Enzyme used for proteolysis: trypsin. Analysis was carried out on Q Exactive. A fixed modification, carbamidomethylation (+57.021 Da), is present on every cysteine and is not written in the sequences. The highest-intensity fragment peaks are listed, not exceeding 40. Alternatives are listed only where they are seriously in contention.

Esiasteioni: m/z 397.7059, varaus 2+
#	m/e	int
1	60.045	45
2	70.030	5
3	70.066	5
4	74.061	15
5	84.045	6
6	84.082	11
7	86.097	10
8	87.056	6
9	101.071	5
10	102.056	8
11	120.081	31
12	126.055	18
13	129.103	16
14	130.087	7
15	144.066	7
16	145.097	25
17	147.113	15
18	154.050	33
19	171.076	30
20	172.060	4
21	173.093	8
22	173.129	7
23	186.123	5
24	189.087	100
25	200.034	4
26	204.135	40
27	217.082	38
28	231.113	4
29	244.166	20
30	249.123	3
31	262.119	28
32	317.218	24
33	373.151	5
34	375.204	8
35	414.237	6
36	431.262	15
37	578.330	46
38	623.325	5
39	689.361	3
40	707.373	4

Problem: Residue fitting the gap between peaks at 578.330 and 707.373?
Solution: The two peaks differ by 129.043; this matches glutamate (E), residue mass 129.043.

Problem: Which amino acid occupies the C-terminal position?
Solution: Lysine, K.

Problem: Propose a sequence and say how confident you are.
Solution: SEFNLGK (confidence 0.99)

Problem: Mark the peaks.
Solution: {"y1": 147.113, "y2": 204.135, "y3": 317.218, "y4": 431.262, "y5": 578.330, "y6": 707.373, "b2": 217.082, "y1-H2O": 129.103, "y1-NH3": 130.087, "y2-H2O": 186.123, "y4-NH3": 414.237, "y6-H2O": 689.361, "a1": 60.045, "a2": 189.087, "int. FN": 262.119, "int. FNL": 375.204, "E-H2O immonium": 84.045, "K-NH3 immonium": 84.082, "L/I immonium": 86.097, "N immonium": 87.056, "E immonium": 102.056, "F immonium": 120.081}